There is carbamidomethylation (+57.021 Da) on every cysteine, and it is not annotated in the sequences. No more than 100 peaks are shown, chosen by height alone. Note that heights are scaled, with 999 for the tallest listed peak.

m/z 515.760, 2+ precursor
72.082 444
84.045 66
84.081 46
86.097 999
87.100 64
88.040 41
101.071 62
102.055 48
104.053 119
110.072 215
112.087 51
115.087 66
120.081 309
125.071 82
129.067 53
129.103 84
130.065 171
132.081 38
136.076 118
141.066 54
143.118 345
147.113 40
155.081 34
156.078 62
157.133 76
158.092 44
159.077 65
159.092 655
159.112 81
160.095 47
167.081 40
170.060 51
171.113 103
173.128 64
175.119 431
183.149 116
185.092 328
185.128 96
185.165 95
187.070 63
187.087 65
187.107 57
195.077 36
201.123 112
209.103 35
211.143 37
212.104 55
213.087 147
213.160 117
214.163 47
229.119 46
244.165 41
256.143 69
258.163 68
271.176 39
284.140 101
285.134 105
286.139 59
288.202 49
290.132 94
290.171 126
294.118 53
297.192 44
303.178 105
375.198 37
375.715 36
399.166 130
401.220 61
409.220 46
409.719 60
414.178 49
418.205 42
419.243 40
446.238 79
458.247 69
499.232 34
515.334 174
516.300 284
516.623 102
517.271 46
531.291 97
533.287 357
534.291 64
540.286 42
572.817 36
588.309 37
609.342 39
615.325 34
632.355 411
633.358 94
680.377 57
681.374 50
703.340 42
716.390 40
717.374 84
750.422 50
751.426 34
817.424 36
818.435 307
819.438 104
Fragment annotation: 72.082 imm V | 86.097 imm L/I | 87.100 imm L/I 13C | 88.040 a1 | 104.053 imm M | 112.087 imm R-NH3 | 158.092 y1-NH3 | 159.092 imm W | 160.095 imm W 13C | 175.119 y1 | 185.092 a2 | 195.077 b2-H2O | 213.087 b2 | 256.143 int. PW-CO | 271.176 y2-NH3 | 284.140 int. PW | 288.202 y2 | 399.166 b3 | 409.719 y6 2+ | 419.243 y3 | 458.247 y7 2+ | 533.287 y4 | 534.291 y4 13C | 615.325 y5-NH3 | 632.355 y5 | 633.358 y5 13C | 818.435 y6 | 819.438 y6 13C
Best match: DPWVNMLR (prob. 99%)
PTMs: none | Chemical formula: C46H71N13O12S | Monoisotopic mass: 1029.5066 Da | Matched intensity: 49% | Bond coverage: 7 of 7 | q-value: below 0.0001 | From protein: methylmalonyl-CoA mutase (mutA, Q0RFZ7) | Location: 327-334 | Protein's organism: Frankia alni | Precursor neutral mass: 1029.505 Da | Order not shown by the fragments: none
Probably mixed in: GASIVLADIDAAAAER, 3+, precursor 514.94. Ions: 129.067 b2 | 375.198 y3 | 446.238 y4 | 517.271 y5 | 588.309 y6 | 703.340 y7

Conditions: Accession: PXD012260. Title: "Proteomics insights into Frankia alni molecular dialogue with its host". Sample: Frankia alni ACN14a. Protein cleavage by trypsin. Instrument = Q Exactive.